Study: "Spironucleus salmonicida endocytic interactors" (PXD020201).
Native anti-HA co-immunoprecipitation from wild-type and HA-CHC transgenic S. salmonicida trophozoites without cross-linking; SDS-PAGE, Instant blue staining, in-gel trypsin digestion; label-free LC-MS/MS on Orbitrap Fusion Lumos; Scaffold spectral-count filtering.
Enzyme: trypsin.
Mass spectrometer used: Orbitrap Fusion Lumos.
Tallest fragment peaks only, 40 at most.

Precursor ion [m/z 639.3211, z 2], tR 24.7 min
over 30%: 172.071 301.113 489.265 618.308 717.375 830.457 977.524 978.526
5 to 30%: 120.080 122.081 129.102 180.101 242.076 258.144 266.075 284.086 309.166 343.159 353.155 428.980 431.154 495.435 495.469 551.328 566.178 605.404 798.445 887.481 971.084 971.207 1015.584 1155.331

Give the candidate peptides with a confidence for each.
NGEFLVENVEK
Estimated probability: 99%

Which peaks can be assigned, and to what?
120.080 -> imm(F) | 129.102 -> y1-H2O | 172.071 -> b2 | 258.144 -> y2-H2O | 284.086 -> b3-NH3 | 301.113 -> b3 | 343.159 -> internal VEN | 431.154 -> b4-NH3 | 489.265 -> y4 | 618.308 -> y5 | 717.375 -> y6 | 830.457 -> y7 | 977.524 -> y8 | 978.526 -> y8 13C